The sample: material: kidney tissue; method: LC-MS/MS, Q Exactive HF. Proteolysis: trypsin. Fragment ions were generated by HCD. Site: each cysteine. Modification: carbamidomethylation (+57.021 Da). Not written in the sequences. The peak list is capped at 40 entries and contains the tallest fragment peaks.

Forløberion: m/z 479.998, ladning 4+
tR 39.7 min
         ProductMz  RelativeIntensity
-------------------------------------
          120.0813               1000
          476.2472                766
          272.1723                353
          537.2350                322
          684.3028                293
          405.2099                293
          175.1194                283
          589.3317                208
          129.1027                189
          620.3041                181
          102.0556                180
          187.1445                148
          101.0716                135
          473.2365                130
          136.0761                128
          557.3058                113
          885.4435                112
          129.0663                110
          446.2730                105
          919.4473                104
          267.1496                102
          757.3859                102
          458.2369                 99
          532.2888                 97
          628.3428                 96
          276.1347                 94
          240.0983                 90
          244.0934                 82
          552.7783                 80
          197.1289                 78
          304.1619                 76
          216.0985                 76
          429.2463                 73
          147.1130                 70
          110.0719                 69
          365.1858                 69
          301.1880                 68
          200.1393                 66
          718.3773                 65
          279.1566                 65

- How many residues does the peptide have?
  17 amino acid residues.

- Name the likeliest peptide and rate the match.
  KATQQAEQLSNELATER, probability 0.99

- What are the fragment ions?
  101.0716: immonium Q; 102.0556: immonium E; 175.1194: y1; 200.1393: b2; 279.1566: b5++; 301.1880: b3; 304.1619: y2; 405.2099: y3; 429.2463: b4; 458.2369: y4-H2O; 476.2472: y4; 557.3058: b5; 589.3317: y5; 628.3428: b6; 718.3773: y6; 757.3859: b7; 885.4435: b8; 919.4473: y8

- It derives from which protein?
  Myosin-11 (MYH11, P35749), residues 1761 to 1777.